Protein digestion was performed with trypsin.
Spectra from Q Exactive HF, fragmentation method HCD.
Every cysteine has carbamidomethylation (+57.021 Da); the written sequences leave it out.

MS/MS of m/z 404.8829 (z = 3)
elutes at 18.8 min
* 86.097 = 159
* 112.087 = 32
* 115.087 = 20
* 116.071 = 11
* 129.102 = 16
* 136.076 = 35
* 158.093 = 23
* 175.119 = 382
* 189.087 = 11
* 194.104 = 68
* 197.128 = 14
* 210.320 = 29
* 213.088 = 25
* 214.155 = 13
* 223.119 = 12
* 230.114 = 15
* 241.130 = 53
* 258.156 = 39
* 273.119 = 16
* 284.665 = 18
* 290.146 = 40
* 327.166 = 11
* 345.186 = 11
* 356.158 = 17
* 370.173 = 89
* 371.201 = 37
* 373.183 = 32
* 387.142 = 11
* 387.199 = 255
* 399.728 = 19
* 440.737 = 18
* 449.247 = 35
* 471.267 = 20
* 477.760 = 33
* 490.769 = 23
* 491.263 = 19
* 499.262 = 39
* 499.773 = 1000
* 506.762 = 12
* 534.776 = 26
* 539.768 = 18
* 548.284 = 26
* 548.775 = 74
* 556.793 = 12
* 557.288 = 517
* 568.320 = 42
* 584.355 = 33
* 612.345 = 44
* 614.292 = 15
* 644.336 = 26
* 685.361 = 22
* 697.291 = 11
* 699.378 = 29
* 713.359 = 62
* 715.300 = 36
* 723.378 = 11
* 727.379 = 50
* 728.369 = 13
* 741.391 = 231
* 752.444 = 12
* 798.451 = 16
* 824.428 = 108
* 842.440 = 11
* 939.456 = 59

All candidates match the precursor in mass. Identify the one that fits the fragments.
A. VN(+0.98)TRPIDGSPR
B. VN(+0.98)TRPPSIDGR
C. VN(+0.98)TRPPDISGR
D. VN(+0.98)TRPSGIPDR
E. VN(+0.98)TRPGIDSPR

Final answer: D, VN(+0.98)TRPSGIPDR.

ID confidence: firm
What each peak is: {"imm(L/I)": 86.097, "imm(R-NH3)": 112.087, "y1-NH3": 158.093, "y1": 175.119, "y3++": 194.104, "int PD": 213.088, "int TR": 258.156, "y2-NH3": 273.119, "y2": 290.146, "y3-NH3": 370.173, "y7++": 371.201, "int N(+0.98)TR": 373.183, "y3": 387.199, "y8-NH3++": 440.737, "y8++": 449.247, "y9-H2O++": 490.769, "y9-NH3++": 491.263, "y9++": 499.773, "y10-H2O++": 548.284, "y10-NH3++": 548.775, "y10++": 557.288, "y6": 644.336, "a7": 685.361, "b7": 713.359, "y7-H2O": 723.378, "y7": 741.391}